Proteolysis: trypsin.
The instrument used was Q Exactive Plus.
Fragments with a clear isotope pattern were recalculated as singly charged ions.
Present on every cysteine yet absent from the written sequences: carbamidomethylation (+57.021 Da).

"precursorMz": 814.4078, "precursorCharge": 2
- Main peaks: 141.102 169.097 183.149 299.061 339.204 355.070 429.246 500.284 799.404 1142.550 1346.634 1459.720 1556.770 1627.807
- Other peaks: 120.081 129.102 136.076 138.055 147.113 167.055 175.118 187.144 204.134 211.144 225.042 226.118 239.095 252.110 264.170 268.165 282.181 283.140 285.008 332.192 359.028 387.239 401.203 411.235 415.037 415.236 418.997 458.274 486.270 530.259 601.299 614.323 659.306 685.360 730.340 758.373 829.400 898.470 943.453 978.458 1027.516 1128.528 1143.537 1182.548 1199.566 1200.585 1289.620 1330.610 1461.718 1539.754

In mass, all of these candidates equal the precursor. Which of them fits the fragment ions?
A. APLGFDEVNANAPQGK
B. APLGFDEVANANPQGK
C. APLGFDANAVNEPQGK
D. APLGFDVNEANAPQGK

Choice A (APLGFDEVNANAPQGK). The matched b and y ions number 25 for A, 21 for B, 16 for C and 21 for D.

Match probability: 0.99
Identified fragments:
y4	429.246
y13	1346.634
p	1627.807
b2	169.097
y8	799.404
a2	141.102
y15	1556.770
y14	1459.720
y11	1142.550
internal PL-CO	183.149
y5	500.284
b4	339.204
y10	1027.516
internal PQ	226.118
y2	204.134
a5	458.274
y6	614.323
y9	898.470
internal PL	211.144
y7	685.360
y12	1289.620
internal PLG	268.165
internal PLGFD	530.259
b3	282.181
b6	601.299
b11	1128.528
y15-NH3	1539.754
y1-H2O	129.102
y4-H2O	411.235
b12-NH3	1182.548
internal PLGFDE	659.306
internal NAP	283.140
b8	829.400
immonium F	120.081
b5	486.270
b9	943.453
y1	147.113
b12	1199.566
b3-H2O	264.170
y3	332.192
internal PLGF	415.236
b7	730.340